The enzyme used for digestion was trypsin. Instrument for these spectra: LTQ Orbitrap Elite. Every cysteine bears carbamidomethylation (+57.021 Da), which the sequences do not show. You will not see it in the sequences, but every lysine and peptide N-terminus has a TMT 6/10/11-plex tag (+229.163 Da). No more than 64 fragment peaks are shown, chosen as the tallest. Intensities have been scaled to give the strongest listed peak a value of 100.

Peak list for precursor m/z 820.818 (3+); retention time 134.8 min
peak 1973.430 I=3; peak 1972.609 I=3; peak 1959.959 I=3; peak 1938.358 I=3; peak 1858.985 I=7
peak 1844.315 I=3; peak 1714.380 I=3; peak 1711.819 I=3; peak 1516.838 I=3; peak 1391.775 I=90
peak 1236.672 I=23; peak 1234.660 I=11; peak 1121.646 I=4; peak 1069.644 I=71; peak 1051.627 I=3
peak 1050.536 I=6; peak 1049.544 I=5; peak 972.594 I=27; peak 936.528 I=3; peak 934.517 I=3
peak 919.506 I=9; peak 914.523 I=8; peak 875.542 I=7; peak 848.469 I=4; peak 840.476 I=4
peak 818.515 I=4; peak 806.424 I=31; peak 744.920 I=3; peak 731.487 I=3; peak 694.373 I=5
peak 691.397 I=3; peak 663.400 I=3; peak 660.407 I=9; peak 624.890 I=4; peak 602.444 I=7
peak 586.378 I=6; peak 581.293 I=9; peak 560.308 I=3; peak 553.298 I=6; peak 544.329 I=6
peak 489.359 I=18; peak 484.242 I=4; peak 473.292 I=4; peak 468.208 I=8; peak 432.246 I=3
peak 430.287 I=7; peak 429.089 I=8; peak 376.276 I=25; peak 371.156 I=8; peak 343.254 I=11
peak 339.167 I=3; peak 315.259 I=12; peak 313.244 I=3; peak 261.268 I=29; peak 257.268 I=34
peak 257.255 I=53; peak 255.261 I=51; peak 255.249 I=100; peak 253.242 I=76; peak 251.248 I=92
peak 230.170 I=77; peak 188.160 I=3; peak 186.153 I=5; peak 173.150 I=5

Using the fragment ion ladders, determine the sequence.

Precursor m/z = 820.818, charge = 3+, neutral mass = 2459.432 Da.

y series (read from the C-terminus; start 19.018, water plus a proton):
y1 376.276: +357.258 = K(+229.16)
y2 489.359: +113.083 = L/I
y3 602.444: +113.085 = L/I
y4 731.487: +129.043 = E
y5 818.515: +87.028 = S
y6 875.542: +57.027 = G
y7 972.594: +97.052 = P
y8 1069.644: +97.050 = P
What remains between the final y ion and the whole peptide (MH+)? 1390.80 = an unassigned stretch

In the b series, reading runs from the N-terminus and begins at a proton (1.007):
b1 343.254: +342.247 = L/I with the terminal +229.16
b2 430.287: +87.033 = S
b3 544.329: +114.042 = N
b4 691.397: +147.068 = F
b5 806.424: +115.027 = D
b6 919.506: +113.082 = L/I
b ion 1858.985: +939.479 = an unassigned stretch
Spacing between the final b ion and MH+ minus water: 583.44 = an unassigned stretch

The complement of y 1069.644 lies 472.30 from b 919.506: maybe D + K(+229.16); order not shown

Reading, N- to C-terminus: LSNFDL<gap 472.30>PPGSELLK (unresolved stretches are given as masses). L is written for L/I.

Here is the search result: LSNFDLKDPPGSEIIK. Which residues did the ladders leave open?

- K(+229.16)D: calculated 472.285, observed 472.30
The peptide's calculated mass is 2459.424 Da.

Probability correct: 99%
Assignments: intact tag 230.170 | a1 315.259 | internal PPGS 339.167 | b1 343.254 | internal PGSE 371.156 | y1 376.276 | b2 430.287 | internal PPGSE 468.208 | internal PGSEI 484.242 | y2 489.359 | b3 544.329 | internal PPGSEI 581.293 | internal DLK 586.378 | y3 602.444 | a4 663.400 | b4 691.397 | y4 731.487 | b9²⁺ 744.920 | b5 806.424 | y5 818.515 | y6 875.542 | b6 919.506 | y7 972.594 | y8-H2O 1051.627 | y8 1069.644 | b13 1858.985